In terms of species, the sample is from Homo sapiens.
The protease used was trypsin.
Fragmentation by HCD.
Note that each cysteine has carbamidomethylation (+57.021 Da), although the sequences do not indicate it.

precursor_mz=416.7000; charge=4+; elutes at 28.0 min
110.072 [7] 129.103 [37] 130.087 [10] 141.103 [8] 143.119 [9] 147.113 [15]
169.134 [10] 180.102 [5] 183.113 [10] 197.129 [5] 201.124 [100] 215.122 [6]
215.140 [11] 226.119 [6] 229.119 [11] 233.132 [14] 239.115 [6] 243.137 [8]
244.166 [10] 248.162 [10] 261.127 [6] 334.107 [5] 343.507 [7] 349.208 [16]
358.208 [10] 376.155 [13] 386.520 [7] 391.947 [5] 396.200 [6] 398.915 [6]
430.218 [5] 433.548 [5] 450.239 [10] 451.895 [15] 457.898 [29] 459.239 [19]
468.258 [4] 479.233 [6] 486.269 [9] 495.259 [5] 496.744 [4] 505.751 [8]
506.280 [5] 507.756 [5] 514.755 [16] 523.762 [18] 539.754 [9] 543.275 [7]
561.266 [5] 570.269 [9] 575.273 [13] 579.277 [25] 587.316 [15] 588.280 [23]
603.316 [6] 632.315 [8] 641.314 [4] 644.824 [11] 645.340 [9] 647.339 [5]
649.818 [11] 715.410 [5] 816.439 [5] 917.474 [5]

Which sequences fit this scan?
1) DLM[+15.9949]LEESDKTHTTK - 0.90

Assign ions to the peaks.
110.07 imm H, 129.10 y1-H2O, 130.09 y1-NH3, 147.11 y1, 201.12 a2, 215.14 int. LE-CO, 229.12 b2, 233.13 int. LM[+15.9949]-CO, 239.12 int. TH, 243.14 int. LE, 248.16 y2, 261.13 int. LM[+15.9949], 349.21 y3, 358.21 y6²⁺, 376.16 b3, 430.22 y11³⁺, 450.24 y8-H2O²⁺, 459.24 y8²⁺, 468.26 y4-H2O, 479.23 y12³⁺, 486.27 y4, 514.76 y9-H2O²⁺, 523.76 y9²⁺, 579.28 y10-H2O²⁺, 587.32 y5, 588.28 y10²⁺, 644.82 y11²⁺, 715.41 y6, 917.47 y8

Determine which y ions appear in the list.
y1, y2, y3, y4, y5, y6, y8, y9, y10, y11 and y12.